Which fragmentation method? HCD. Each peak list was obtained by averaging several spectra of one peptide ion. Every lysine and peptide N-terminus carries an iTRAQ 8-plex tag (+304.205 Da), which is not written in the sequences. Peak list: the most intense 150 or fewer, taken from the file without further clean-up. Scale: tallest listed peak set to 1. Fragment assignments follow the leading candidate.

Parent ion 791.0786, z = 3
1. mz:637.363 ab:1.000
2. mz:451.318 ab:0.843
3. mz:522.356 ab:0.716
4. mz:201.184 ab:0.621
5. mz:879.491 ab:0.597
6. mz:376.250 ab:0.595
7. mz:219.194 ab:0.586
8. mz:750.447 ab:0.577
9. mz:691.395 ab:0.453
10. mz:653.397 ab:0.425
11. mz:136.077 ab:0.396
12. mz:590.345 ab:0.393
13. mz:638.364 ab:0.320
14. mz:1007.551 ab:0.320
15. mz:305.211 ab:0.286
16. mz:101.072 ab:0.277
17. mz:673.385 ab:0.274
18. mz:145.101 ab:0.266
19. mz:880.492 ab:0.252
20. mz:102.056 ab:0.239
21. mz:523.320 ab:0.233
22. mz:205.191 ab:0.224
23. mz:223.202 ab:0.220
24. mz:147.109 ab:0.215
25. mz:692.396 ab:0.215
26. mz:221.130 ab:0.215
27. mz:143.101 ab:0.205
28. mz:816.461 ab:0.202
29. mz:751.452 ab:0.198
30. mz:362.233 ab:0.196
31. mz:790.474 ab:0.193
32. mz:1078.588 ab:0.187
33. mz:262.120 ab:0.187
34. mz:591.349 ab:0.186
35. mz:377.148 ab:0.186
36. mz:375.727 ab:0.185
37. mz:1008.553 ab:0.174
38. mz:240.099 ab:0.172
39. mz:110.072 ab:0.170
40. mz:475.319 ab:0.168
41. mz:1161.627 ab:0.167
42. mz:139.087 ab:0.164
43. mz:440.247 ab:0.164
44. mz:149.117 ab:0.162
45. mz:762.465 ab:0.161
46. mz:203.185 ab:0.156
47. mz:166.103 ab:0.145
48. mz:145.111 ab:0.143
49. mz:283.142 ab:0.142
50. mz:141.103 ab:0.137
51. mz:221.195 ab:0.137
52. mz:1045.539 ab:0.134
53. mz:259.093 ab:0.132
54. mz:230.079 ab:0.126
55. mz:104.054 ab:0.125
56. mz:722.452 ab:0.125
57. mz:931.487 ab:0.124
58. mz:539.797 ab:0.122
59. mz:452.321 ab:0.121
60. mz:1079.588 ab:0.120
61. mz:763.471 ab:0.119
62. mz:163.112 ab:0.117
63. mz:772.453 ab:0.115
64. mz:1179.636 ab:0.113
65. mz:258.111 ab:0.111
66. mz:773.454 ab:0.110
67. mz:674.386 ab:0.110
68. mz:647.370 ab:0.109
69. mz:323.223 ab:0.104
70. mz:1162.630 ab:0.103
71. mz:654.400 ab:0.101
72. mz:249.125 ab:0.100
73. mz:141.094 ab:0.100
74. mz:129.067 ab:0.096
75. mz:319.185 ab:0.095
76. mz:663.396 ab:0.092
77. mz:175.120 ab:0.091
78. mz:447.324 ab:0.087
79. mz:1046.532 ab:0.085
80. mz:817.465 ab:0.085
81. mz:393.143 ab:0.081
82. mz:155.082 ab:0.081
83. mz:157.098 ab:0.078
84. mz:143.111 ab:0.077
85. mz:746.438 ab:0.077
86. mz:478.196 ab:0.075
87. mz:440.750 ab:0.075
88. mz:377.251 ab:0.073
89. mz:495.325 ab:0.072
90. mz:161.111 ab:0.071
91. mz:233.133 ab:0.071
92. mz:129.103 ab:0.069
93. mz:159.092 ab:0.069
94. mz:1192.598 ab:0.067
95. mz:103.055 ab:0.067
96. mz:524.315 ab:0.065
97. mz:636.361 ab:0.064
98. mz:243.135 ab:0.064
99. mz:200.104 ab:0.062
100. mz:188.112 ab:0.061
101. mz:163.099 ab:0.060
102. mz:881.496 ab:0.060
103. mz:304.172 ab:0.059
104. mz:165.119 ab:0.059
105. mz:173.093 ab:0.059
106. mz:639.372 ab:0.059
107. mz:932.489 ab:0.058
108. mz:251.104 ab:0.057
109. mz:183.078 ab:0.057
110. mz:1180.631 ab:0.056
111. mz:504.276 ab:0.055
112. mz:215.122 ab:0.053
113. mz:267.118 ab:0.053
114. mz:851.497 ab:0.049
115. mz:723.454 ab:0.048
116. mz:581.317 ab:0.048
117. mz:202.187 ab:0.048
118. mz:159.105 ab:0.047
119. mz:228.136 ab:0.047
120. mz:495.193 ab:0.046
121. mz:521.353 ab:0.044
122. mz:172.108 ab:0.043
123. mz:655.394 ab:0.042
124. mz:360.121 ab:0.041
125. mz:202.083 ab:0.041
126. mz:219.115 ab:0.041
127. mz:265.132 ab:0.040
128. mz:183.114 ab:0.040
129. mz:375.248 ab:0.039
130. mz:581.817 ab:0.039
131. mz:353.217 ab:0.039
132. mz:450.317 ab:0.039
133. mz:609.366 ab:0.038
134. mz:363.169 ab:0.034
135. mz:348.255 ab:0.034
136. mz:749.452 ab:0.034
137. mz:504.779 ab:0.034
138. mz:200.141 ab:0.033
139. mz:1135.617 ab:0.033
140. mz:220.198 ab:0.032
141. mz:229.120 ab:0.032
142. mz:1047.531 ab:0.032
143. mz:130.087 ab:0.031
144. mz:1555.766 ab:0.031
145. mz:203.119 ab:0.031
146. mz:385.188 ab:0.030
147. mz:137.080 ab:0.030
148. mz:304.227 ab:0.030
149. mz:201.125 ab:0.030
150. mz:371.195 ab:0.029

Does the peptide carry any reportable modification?
No modifications to list.

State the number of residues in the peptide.
Residues: 15.

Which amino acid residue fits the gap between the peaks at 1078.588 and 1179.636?
gap=101.048; residue=threonine (T); residue mass=101.048

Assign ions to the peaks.
451.318: y1 +K
522.356: y2 +A
653.397: y3 +M
816.461: y4 +Y
931.487: y5 +D
1045.539: y6 +N
1192.598: y7 +F
376.250: b1 +A
523.320: b2 +F
637.363: b3 +N
750.447: b4 +I
879.491: b5 +E
1007.551: b6 +Q
1078.588: b7 +A
1179.636: b8 +T
1555.766: b11 +FND
1161.627: b8-H2O
348.255: a1
495.325: a2
609.366: a3
722.452: a4
851.497: a5
363.169: internal TFN
371.195: internal IEQ
377.148: internal FND
393.143: internal NDY
478.196: internal TFND
101.072: imm. Q
102.056: imm. E
104.054: imm. M
136.077: imm. Y
305.211: cleaved tag
137.080: imm. Y 13C
377.251: b1 13C
452.321: y1 13C
524.315: b2 13C
638.364: b3 13C
639.372: b3 13C2
654.400: y3 13C
655.394: y3 13C2
723.454: a4 13C
751.452: b4 13C
817.465: y4 13C
880.492: b5 13C
881.496: b5 13C2
932.489: y5 13C
1008.553: b6 13C
1046.532: y6 13C
1047.531: y6 13C2
1079.588: b7 13C
1162.630: b8-H2O 13C
1180.631: b8 13C

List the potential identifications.
1. AFNIEQATFNDYMAK [99%]

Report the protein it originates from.
Uronate isomerase (uxaC, P0A8G3), residues 189 to 203.

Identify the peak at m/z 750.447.
The peak at m/z 750.447 is the ion b4, which here means the first 4 residues (AFNI), charge 1+.

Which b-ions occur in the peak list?
b1, b2, b3, b4, b5, b6, b7, b8 and b11.